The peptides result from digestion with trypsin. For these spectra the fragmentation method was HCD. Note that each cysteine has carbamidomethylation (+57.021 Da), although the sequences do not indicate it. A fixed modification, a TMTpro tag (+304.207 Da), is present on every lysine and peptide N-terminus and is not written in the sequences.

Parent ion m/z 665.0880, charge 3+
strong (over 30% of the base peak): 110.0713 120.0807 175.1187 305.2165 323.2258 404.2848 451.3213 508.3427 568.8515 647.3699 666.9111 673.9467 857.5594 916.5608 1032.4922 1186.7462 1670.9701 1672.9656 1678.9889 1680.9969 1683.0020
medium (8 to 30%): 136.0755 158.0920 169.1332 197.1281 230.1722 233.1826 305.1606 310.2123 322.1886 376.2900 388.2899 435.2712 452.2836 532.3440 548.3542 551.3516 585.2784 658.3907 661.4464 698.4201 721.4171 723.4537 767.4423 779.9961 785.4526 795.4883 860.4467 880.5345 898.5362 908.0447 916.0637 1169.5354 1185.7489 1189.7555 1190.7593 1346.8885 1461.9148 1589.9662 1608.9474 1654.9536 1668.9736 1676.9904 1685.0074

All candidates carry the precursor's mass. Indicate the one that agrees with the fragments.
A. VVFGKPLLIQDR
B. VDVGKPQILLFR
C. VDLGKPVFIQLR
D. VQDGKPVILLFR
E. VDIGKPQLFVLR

D, that is, VQDGKPVILLFR. b and y ions matched to peaks: 4 for A, 11 for B, 4 for C, 18 for D and 4 for E.

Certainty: very high
Marked peaks:
imm(F) 120.08
y1-NH3 158.09
y1 175.12
y2-NH3 305.16
intact tag 305.22
int(PVI) 310.21
y2 322.19
a1 376.29
b1 404.28
y3 435.27
b2 532.34
y4 548.35
b5++ 568.85
b3 647.37
b7-NH3++ 658.39
y5 661.45
b7++ 666.91
y9++ 673.95
b8++ 723.45
b9++ 780.00
y11++ 795.49
y7 857.56
y9 1346.89
y10 1461.91
y11 1589.97